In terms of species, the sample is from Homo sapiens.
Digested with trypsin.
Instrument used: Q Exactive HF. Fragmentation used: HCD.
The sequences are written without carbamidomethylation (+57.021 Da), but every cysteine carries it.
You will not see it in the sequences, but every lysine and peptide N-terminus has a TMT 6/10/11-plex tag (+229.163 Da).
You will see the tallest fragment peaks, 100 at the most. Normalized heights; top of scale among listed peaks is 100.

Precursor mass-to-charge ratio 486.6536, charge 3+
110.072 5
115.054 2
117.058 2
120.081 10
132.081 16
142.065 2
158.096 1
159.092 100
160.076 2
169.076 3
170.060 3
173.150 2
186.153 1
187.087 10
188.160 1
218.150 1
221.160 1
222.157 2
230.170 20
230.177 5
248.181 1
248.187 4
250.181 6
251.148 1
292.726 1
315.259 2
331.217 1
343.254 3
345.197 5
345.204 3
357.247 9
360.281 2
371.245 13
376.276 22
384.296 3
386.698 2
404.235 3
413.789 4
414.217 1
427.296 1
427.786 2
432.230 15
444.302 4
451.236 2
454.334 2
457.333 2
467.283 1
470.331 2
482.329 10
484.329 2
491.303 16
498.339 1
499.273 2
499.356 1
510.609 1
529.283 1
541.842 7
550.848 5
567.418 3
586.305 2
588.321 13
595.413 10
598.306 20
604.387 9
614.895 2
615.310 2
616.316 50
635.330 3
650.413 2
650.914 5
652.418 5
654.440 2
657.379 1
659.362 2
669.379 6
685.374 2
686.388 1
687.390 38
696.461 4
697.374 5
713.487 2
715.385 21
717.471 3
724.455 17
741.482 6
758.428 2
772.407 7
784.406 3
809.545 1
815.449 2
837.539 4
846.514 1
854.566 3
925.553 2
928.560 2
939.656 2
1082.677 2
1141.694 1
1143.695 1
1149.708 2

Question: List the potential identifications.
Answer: LRLEIIDK [confident]

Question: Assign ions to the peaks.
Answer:
  230.170 cleaved tag
  250.181 b2(2+)
  315.259 a1
  343.254 b1
  371.245 b4(2+)
  376.276 y1
  427.786 b5(2+)
  482.329 b2-NH3
  484.329 b6(2+)
  491.303 y2
  499.356 b2
  541.842 b7(2+)
  595.413 b3-NH3
  604.387 y3
  713.487 a4
  717.471 y4
  724.455 b4-NH3
  741.482 b4
  837.539 b5-NH3
  846.514 y5
  854.566 b5
  1082.677 b7

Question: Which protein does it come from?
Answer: Mitochondrial disaggregase (CLPB, Q9H078), residues 678 to 685.

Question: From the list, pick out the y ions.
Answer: y1, y2, y3, y4 and y5.

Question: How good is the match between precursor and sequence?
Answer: With a calculated m/z of 486.6534, the error comes to +0.5 ppm.

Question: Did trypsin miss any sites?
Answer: The count is 1, after R2.